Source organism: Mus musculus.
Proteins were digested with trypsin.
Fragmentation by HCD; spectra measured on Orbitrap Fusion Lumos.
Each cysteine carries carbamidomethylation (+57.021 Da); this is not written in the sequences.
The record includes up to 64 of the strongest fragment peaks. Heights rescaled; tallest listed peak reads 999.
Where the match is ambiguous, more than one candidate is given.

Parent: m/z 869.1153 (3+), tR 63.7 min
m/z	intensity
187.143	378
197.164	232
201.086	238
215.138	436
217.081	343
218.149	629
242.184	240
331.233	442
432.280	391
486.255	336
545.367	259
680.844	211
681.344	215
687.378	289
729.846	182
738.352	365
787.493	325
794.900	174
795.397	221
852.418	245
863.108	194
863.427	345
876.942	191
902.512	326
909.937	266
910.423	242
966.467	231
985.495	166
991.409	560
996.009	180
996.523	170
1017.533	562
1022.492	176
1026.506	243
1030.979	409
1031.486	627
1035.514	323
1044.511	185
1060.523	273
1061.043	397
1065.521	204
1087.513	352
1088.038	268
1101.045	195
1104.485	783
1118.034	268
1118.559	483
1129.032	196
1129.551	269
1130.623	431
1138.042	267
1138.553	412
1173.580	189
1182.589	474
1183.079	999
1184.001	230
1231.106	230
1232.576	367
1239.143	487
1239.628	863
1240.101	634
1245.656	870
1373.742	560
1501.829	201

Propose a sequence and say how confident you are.
  KLEDECSELKKDIDDLELTLAK	firm

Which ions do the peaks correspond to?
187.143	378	internal LT-CO
197.164	232	?
201.086	238	?
215.138	436	internal LT
217.081	343	internal SE
218.149	629	y2
242.184	240	b2
331.233	442	y3
432.280	391	y4
486.255	336	b4
545.367	259	y5
680.844	211	b11^2
681.344	215	b11^2 13C
687.378	289	y12^2
729.846	182	b12-NH3^2
738.352	365	b12^2
787.493	325	y7
794.900	174	b13^2
795.397	221	b13^2 13C
852.418	245	b14^2
863.108	194	p-H2O^3
863.427	345	p-NH3^3
876.942	191	?
902.512	326	y8
909.937	266	b15^2
910.423	242	?
966.467	231	b16^2
985.495	166	?
991.409	560	b8
996.009	180	y17^2
996.523	170	?
1017.533	562	y9
1022.492	176	b17-NH3^2
1026.506	243	?
1030.979	409	b17^2
1031.486	627	b17^2 13C
1035.514	323	?
1044.511	185	?
1060.523	273	y18^2
1061.043	397	?
1065.521	204	?
1087.513	352	b18^2
1088.038	268	?
1101.045	195	?
1104.485	783	b9
1118.034	268	?
1118.559	483	?
1129.032	196	b19-H2O^2
1129.551	269	b19-NH3^2
1130.623	431	y10
1138.042	267	b19^2
1138.553	412	b19^2 13C
1173.580	189	y20-H2O^2
1182.589	474	y20^2
1183.079	999	?
1184.001	230	?
1231.106	230	?
1232.576	367	b10
1239.143	487	y21^2
1239.628	863	?
1240.101	634	?
1245.656	870	y11
1373.742	560	y12
1501.829	201	y13

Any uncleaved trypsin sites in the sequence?
3; cleavage was missed after K1, K10 and K11.